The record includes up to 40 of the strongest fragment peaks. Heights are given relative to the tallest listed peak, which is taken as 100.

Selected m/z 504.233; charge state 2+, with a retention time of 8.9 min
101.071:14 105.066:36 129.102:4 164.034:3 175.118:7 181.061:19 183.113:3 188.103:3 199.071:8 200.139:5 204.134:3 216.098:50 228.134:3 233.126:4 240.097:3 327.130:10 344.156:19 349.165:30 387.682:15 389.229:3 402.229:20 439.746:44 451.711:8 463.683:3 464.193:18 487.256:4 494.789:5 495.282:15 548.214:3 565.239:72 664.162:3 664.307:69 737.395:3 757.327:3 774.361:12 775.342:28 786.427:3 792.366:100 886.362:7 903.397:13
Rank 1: SQQVTDACR, 99%
Modifications: none; Molecular formula: C38H66N14O16S; Matched intensity: 72%; Backbone bonds with an ion: 6 of 8; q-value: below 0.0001; Observed mass: 1006.451 Da; Stretches of unproven order: S1-Q2, A7-C8
Assigned peaks: 101.071 immonium Q, 175.118 y1, 188.103 a2, 199.071 b2-NH3, 200.139 int(QV-CO), 216.098 b2, 228.134 int(QV), 327.130 b3-NH3, 344.156 b3, 349.165 y3, 387.682 y7-H2O²⁺, 451.711 y8-H2O²⁺, 464.193 y4, 548.214 y5-NH3, 565.239 y5, 664.307 y6, 774.361 y7-H2O, 775.342 y7-NH3, 792.366 y7, 903.397 y8-NH3

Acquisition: The analysed material came from Akkermansia muciniphila ATCC BAA-835. Experimental condition: strain: MucT (ATCC BAA-835); material: cells; medium: basal medium; treatment: vehicle control; time: 21 h. The digest was prepared with trypsin. Instrument: Orbitrap Exploris 480; fragmentation: HCD.